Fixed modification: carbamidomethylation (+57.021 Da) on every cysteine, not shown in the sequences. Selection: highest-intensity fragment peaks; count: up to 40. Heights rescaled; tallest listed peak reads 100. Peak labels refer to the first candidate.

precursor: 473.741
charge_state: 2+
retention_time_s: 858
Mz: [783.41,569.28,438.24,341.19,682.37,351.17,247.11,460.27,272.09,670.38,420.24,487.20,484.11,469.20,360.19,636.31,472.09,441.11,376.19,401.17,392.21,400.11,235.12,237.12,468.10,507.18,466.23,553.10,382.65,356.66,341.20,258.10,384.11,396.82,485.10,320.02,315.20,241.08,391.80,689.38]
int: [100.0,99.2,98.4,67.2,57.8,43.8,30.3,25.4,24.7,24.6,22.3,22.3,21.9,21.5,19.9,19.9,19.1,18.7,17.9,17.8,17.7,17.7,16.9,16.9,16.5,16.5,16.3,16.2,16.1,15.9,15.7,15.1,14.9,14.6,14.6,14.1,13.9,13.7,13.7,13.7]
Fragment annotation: 341.19: y3, 438.24: y4, 569.28: y5, 682.37: y6, 783.41: y7, 392.21: y7++, 247.11: b2-H2O, 360.19: b3-H2O, 237.12: a2, 235.12: PH internal
Peptide call: YTLMPHGK
Match confidence: very high, 99%
Intensity explained: 48% | Bond coverage: 5 of 7 | Precursor neutral mass: 945.467 Da | Stretches of unproven order: H6-K8

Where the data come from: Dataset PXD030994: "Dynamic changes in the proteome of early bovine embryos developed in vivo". Source species: Bos taurus. The study follows proteome changes across preimplantation development of bovine embryos produced in vivo in superovulated, inseminated donor cows. Pools of embryos at successive stages (8-12 cell, morula, compact morula, blastocyst in these runs) were compared by label-free spectral counting, with pairwise comparisons between consecutive stages. The protease used was trypsin. These spectra were measured on timsTOF Pro.